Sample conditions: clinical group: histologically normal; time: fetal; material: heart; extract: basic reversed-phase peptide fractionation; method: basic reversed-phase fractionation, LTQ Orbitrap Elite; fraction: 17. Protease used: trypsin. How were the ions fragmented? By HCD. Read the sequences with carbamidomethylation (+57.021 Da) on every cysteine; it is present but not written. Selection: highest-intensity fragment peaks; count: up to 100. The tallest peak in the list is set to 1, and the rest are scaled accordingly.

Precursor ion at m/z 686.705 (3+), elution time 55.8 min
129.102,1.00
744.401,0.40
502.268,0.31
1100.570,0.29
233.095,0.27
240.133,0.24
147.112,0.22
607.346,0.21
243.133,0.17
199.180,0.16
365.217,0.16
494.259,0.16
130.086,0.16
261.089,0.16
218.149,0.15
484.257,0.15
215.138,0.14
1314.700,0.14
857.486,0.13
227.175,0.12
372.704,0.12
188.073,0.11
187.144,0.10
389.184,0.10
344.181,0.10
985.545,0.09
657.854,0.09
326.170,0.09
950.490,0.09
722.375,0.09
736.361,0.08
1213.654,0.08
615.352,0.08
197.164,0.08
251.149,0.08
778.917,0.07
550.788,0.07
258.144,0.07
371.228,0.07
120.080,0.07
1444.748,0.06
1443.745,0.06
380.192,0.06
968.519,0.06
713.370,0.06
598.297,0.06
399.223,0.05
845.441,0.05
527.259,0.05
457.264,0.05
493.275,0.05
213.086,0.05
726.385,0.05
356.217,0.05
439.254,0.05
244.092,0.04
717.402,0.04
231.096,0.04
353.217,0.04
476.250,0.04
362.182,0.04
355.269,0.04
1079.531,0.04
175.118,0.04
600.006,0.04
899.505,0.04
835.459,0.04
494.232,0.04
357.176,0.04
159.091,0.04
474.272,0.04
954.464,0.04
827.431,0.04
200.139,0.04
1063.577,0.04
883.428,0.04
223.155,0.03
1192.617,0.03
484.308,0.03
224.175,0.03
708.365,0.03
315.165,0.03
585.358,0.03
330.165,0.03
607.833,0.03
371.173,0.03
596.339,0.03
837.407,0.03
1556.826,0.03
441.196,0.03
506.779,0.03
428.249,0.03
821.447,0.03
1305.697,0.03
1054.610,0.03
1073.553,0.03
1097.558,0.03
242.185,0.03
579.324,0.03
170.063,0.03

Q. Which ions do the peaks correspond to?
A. y1 147.11 | y2 218.15 | y3 365.22 | y4 494.26 | y5 607.35 | y7 857.49 | y8 985.55 | y8(2+) 493.28 | y9 1100.57 | y9(2+) 550.79 | y10 1213.65 | y12 1443.75 | y12(2+) 722.38 | y13 1556.83 | y13(2+) 778.92 | y14(2+) 835.46 | y15(2+) 899.51 | y15(3+) 600.01 | b2 261.09 | b3 389.18 | b4 502.27 | b5 615.35 | b6 744.40 | b6(2+) 372.70 | b7 845.44 | b9 1073.55 | b11 1314.70 | b11(2+) 657.85 | b12(2+) 726.39 | y1-H2O 129.10 | y1-NH3 130.09 | y2-H2O 200.14 | y4-H2O 476.25 | y8-NH3 968.52 | y12-H2O(2+) 713.37 | b3-H2O 371.17 | b4-H2O 484.26 | b7-H2O 827.43 | a2 233.10 | a4 474.27 | TI-CO internal 187.14 | LL-CO internal 199.18 | ET-H2O internal 213.09 | TI internal 215.14 | LH-CO internal 223.16 | LL internal 227.18 | ET internal 231.10 | EK-H2O internal 240.13 | KL internal 242.19 | LE internal 243.13 | DQ internal 244.09 | LH internal 251.15 | EK internal 258.14 | LET-H2O internal 326.17 | TID internal 330.17 | LET internal 344.18 | EKL-H2O internal 353.22 | KLL internal 355.27 | LLE internal 356.22 | IDQ internal 357.18 | HLE-H2O internal 362.18 | EKL internal 371.23 | HLE internal 380.19 | LLET internal 457.26 | EKLL internal 484.31 | DQLH internal 494.23 | HLEF internal 527.26 | imm(F) 120.08 | y12 isotope 1444.75

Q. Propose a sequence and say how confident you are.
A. MEKLLETIDQLHLEFAK
Estimated probability: 99%